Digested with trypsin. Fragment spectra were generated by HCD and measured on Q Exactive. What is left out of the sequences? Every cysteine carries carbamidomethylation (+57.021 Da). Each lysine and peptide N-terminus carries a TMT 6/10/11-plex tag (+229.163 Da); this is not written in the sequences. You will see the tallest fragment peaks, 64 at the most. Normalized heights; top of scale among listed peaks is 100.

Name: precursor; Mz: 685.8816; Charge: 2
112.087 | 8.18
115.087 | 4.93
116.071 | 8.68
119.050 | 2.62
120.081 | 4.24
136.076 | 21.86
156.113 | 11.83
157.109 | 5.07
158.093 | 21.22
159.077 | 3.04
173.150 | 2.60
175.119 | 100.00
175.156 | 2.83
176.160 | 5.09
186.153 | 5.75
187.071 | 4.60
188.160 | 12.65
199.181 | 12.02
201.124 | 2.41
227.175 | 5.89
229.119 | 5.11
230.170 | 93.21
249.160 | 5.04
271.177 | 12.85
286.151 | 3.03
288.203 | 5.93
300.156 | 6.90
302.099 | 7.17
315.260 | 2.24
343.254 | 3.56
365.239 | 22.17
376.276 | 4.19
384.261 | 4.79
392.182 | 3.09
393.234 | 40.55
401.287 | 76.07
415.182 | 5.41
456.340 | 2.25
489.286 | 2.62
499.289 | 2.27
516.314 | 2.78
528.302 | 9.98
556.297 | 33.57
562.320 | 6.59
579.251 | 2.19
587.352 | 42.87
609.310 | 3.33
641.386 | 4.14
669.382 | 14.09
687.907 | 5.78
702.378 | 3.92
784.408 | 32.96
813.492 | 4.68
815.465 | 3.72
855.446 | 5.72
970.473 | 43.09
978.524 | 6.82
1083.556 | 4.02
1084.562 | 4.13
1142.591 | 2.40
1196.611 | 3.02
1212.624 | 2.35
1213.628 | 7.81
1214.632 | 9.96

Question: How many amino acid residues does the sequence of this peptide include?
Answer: A total of 9 residues.

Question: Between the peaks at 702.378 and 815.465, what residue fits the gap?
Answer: A residue mass of 113.084, that of leucine or isoleucine (L/I), matches the observed gap of 113.087.

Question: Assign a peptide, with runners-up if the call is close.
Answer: {"YYIDADLLR": "99%"}

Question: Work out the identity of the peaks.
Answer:
- y1, 175.119
- y2, 288.203
- y3, 401.287
- y4, 516.314
- y5, 587.352
- y6, 702.378
- y7, 815.465
- y8, 978.524
- b1, 393.234
- b2, 556.297
- b3, 669.382
- b4, 784.408
- b5, 855.446
- b6, 970.473
- b7, 1083.556
- y1-18, 157.109
- y1-17, 158.093
- y2-17, 271.177
- y3-17, 384.261
- y4-17, 499.289
- a1, 365.239
- a2, 528.302
- a3, 641.386
- int DA-28, 159.077
- int DA, 187.071
- int LL-28, 199.181
- int ID-28, 201.124
- int LL, 227.175
- int ID, 229.119
- int IDA, 300.156
- int DAD, 302.099
- int YID, 392.182
- int IDAD, 415.182
- immonium R-17, 112.087
- immonium Y, 136.076
- cleaved tag, 230.170
- b7 M+1, 1084.562

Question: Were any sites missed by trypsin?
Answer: No site was missed.

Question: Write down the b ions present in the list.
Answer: b1, b2, b3, b4, b5, b6 and b7.

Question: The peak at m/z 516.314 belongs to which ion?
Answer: The ion y4 gives the peak at m/z 516.314; it corresponds to the last 4 residues (DLLR), charge 1+.

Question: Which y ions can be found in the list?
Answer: y1, y2, y3, y4, y5, y6, y7 and y8.